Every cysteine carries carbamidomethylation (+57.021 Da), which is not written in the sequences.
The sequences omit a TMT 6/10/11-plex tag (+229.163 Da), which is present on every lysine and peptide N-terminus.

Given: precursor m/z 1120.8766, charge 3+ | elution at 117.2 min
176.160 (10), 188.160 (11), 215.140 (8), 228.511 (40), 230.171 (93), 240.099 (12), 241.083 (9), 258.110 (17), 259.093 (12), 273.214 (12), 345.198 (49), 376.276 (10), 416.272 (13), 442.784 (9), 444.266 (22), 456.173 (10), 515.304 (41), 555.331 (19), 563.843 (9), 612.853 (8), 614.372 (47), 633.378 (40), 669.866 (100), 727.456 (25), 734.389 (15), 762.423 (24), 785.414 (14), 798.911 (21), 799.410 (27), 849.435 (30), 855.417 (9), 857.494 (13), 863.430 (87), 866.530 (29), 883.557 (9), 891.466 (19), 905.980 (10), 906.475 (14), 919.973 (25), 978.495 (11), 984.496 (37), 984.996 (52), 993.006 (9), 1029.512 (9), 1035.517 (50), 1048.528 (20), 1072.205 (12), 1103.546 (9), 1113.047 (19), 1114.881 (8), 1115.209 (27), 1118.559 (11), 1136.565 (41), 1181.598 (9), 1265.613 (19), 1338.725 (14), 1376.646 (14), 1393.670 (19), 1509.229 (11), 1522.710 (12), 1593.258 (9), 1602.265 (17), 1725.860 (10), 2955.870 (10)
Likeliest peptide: DVAVIRPENDEEEIEQETGSEEKQE
Reliability: almost certain
Formula: C134[13C]8H228N34[15N]2O57
Monoisotopic mass: 3359.6258 Da
Precursor mass error: -5.3 ppm
Cleavages seen: 20 of 24
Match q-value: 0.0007
From protein: Single-stranded nucleic acid-binding protein (SBP1, P10080)
Protein positions: 270-294
Protein's organism: Saccharomyces cerevisiae
Measured neutral mass: 3359.608 Da
Peptide ends: one end was not made by the enzyme
Fragment ions: 669.866 is b10++, 230.171 is intact tag, 863.430 is b13++, 984.996 is b15++ M+1, 1035.517 is y7+, 345.198 is b1+, 614.372 is b4+, 1136.565 is y8+, 515.304 is b3+, 633.378 is y3+, 984.496 is b15++, 866.530 is b6-NH3+, 799.410 is b12++ M+1, 1115.209 is precursor-NH3+++, 727.456 is b5+, 919.973 is b14++, 762.423 is y4+, 444.266 is b2+, 798.911 is b12++, 1048.528 is b16++, 1265.613 is y9+, 1393.670 is y10+, 1113.047 is b17++, 555.331 is b8++, 891.466 is y5+, 258.110 is y2-H2O+, 734.389 is b11++, 1376.646 is y10-NH3+, 1338.725 is b10+, 416.272 is a2+, 1522.710 is y11+, 259.093 is y2-NH3+, 978.495 is y6+, 1118.559 is y8-H2O+, 1725.860 is b13+, 456.173 is internal PEND, 883.557 is b6+, 1114.881 is precursor-H2O+++

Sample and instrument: Species sampled: Saccharomyces cerevisiae. Recorded for this sample: strain: BY4743 (diploid); material: isolated nuclei. Cleaved with trypsin. MS instrument: Q Exactive.